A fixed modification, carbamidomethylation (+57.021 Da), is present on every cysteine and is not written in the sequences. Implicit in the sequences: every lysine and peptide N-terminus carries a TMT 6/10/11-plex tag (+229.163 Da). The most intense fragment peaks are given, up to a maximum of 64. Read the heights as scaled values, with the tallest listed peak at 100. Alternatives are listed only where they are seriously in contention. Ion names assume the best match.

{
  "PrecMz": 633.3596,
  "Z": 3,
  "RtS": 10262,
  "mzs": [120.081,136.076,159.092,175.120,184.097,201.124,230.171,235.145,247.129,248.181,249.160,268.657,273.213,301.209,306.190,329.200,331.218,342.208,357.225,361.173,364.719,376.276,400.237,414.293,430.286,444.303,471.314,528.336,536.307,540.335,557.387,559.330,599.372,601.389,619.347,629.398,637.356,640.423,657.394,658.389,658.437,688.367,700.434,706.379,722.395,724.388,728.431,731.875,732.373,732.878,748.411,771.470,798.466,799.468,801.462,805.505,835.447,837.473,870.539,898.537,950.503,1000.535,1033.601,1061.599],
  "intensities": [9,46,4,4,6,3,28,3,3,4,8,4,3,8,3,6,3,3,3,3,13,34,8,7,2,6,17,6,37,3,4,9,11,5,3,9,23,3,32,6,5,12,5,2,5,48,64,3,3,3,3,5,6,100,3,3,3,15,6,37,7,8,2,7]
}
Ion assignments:
mz,ion
376.276,y1
536.307,y2
268.657,y2++
637.356,y3
724.388,y4
837.473,y5
1000.535,y6
301.209,b1
414.293,b2
471.314,b3
657.394,b4
728.431,b5
799.468,b6
898.537,b7
1061.599,b8
619.347,y3-H2O
706.379,y4-H2O
273.213,a1
629.398,a4
700.434,a5
771.470,a6
870.539,a7
1033.601,a8
201.124,int LS
136.076,Imm-Y
159.092,Imm-W
230.171,whole tag
Likeliest peptide: ALGWAAVYLSTCK (almost certain)
Mods: only the fixed ones; Formula: C82[13C]8H142N18[15N]2O22S; Calculated monoisotopic mass: 1897.0537 Da; Share of listed intensity explained: 74%; Bonds covered: 12 of 12; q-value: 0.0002; Source protein: Tapasin (TAPBP, O15533)
Probably mixed in: SLEYLDLSFNQIAR (3+), giving y1 175.120, b2 430.286, b3 559.330, b4 722.395, y6 748.411, y7 835.447, b6 950.503

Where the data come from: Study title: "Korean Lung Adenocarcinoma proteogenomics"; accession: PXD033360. Sample: Homo sapiens. Proteolysis was carried out with trypsin. Acquisition details: instrument Q Exactive, fragmentation HCD.